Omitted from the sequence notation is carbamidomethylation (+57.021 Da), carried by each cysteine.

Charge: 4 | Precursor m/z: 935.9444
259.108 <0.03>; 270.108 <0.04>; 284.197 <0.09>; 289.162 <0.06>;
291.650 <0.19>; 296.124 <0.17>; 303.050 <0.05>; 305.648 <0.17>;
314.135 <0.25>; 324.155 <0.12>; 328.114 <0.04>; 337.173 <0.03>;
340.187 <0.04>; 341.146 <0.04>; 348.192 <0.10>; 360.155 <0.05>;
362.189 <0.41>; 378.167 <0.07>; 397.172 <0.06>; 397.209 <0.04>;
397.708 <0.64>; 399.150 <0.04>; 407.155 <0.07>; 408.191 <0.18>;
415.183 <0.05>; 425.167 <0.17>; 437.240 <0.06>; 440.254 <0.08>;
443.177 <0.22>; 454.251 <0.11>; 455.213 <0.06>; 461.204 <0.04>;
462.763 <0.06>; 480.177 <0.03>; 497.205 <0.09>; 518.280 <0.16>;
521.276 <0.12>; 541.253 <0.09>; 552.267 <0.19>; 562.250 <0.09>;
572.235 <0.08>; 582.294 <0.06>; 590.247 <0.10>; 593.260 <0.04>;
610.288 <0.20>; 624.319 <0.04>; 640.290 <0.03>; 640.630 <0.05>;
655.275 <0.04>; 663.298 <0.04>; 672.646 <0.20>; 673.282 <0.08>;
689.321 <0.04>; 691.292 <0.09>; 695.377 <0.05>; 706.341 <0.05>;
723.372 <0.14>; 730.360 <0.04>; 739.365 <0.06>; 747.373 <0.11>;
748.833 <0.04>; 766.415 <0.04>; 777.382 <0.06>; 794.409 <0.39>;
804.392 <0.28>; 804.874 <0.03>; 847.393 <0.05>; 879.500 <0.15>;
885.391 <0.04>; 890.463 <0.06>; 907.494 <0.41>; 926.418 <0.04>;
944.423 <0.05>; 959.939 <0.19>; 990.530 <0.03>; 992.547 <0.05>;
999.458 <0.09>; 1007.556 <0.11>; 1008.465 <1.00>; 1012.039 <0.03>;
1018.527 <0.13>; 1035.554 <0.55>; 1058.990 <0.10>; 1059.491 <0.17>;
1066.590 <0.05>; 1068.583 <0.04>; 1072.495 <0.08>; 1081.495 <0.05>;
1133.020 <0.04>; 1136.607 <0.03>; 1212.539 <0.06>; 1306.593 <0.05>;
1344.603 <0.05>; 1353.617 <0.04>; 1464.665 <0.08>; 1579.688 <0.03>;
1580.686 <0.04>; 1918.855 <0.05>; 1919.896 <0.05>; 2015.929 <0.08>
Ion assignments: 408.191: y3 +CTK, 521.276: y4 +L, 747.373: y6 +PE, 804.392: y7 +G, 1072.495: y9 +HM, 1306.593: y11 +SF, 1464.665: y13 +AS, 1579.688: y14 +D, 1918.855: y17 +PEL, 959.939: y17²⁺, 640.290: y17³⁺, 2015.929: y18 +P, 1008.465: y18²⁺, 672.646: y18³⁺, 1058.990: y19²⁺ +T, 1353.617: y24²⁺, 337.173: b2 +[Carbamyl]-RH, 497.205: b3 +C, 610.288: b4 +I, 305.648: b4²⁺, 723.372: b5 +L, 362.189: b5²⁺, 794.409: b6 +A, 397.708: b6²⁺, 907.494: b7 +I, 454.251: b7²⁺, 1035.554: b8 +Q, 518.280: b8²⁺, 624.319: b10²⁺ +PD, 739.365: b12²⁺ +TE, 999.458: y18-H2O²⁺, 1344.603: y24-H2O²⁺, 480.177: b3-NH3, 593.260: b4-NH3, 777.382: b6-NH3, 890.463: b7-NH3, 1018.527: b8-NH3, 730.360: b12-H2O²⁺, 582.294: a4, 695.377: a5, 766.415: a6, 879.500: a7, 1007.556: a8, 296.124: int. PDT-H2O, 314.135: int. PDT, 324.155: int. PPE, 340.187: int. PEL, 341.146: int. QPD, 360.155: int. TEF-H2O, 378.167: int. TEF, 397.209: int. GPEL, 437.240: int. PPEL, 443.177: int. PDTE, 455.213: int. PELD, 552.267: int. PPELD, 590.247: int. PDTEF, 691.292: int. PDTEFT, 640.630: y17³⁺ isotope, 1059.491: y19²⁺ isotope, 1580.686: y14 isotope
Candidate peptides:
#1 [Carbamyl]-RHCILAIQPDTEFTPPELDASSFHMGPELCTK	probable, 85%
#2 another sequence or form	outside chance, 15%
Modified residues: carbamylation on the N-terminus; Monoisotopic mass: 3739.7433 Da; Mass error: +1.4 ppm; Neutral mass: 3739.748 Da

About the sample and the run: The digesting enzyme was trypsin. The peptide ions were fragmented by HCD; the mass spectrometer was Q Exactive.